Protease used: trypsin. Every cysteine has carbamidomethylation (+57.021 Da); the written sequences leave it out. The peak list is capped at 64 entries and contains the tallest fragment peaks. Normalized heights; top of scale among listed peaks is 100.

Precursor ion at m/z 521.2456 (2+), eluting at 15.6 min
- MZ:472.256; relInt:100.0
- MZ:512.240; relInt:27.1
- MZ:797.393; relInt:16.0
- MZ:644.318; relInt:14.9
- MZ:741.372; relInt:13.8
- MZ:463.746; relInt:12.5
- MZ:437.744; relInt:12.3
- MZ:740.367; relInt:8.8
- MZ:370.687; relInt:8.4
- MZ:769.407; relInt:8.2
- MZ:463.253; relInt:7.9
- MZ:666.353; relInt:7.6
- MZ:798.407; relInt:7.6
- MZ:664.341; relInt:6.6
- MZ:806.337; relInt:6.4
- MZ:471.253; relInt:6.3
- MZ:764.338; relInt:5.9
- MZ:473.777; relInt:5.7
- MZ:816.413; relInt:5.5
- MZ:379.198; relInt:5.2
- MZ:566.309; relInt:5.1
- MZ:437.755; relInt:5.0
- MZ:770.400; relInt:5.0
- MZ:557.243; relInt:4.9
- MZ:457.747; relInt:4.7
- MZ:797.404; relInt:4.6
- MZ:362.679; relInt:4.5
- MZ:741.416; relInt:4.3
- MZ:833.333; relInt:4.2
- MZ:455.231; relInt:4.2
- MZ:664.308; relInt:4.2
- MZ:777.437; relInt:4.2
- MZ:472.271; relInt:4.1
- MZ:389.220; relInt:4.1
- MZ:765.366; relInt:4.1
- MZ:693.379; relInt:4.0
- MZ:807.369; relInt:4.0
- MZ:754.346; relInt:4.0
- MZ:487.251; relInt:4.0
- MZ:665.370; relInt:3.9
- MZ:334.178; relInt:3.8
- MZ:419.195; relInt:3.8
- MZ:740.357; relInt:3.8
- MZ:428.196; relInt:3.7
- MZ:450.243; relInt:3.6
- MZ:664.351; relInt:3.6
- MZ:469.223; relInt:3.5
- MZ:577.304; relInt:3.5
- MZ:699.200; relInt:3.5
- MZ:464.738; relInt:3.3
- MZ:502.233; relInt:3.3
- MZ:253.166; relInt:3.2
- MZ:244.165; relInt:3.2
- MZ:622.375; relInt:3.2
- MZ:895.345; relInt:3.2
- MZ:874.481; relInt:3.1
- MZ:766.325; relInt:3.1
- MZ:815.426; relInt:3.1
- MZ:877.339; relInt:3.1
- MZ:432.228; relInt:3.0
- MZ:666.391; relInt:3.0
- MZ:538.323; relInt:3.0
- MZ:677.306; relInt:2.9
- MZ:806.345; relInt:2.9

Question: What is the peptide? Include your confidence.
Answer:
* S(ph)PIRETMK (99%)

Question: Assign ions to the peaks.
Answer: {"y3": 379.198, "y6^2+": 389.220, "y7^2+": 437.744, "precursor-H3PO4^2+": 472.256, "precursor-H2O^2+": 512.240, "y5": 664.341, "b6-H3PO4": 666.353, "b6": 764.338, "y6": 777.437, "b7-H3PO4": 797.393, "y7": 874.481}

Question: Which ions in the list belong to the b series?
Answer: b6.

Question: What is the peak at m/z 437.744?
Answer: At m/z 437.744 the ion is y7^2+, which denotes the last 7 residues (PIRETMK), charge 2+.

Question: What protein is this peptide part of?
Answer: Centrosomal P4.1-associated protein (CPAP, Q9HC77), residues 540 to 547.